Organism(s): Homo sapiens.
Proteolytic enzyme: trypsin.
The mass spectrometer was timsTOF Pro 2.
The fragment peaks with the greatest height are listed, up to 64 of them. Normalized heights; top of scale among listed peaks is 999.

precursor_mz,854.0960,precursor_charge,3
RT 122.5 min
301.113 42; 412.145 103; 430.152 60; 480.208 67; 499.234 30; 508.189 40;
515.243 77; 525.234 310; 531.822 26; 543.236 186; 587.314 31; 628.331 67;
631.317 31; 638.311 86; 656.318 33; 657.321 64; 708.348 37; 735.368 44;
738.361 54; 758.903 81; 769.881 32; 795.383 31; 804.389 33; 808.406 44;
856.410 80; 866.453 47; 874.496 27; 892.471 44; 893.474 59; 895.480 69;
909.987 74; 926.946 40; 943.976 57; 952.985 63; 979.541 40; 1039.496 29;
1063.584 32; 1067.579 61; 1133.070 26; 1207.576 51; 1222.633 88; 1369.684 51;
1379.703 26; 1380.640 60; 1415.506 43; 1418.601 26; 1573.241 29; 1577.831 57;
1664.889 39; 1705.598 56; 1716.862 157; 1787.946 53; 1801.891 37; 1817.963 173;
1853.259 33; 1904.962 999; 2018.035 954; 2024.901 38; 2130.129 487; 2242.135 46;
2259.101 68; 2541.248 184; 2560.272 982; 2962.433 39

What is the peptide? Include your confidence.
#1 EGDQLLSTTVFFENIKYEDALK 99%

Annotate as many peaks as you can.
301.113: int GDQ
412.145: b4-H2O
430.152: b4
515.243: a5
525.234: b5-H2O
543.236: b5
638.311: b6-H2O
656.318: b6
738.361: y6
808.406: y13^2
866.453: y7
943.976: y16-H2O^2
952.985: y16^2
979.541: y8
1207.576: b21^2
1222.633: y10
1369.684: y11
1716.862: y14
1904.962: y16
2018.035: y17
2242.135: y19-NH3
2560.272: parent

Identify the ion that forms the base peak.
The peak at m/z 1904.962 comes from y16, that is, the last 16 residues (STTVFFENIKYEDALK), charge 1+.

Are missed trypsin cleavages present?
Missed sites: 1, after K16.

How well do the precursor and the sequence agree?
Using the theoretical m/z of 854.0988, one obtains an error of -3.2 ppm.

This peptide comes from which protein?
Protein AHNAK2 (AHNAK2, Q8IVF2), residues 155 to 176.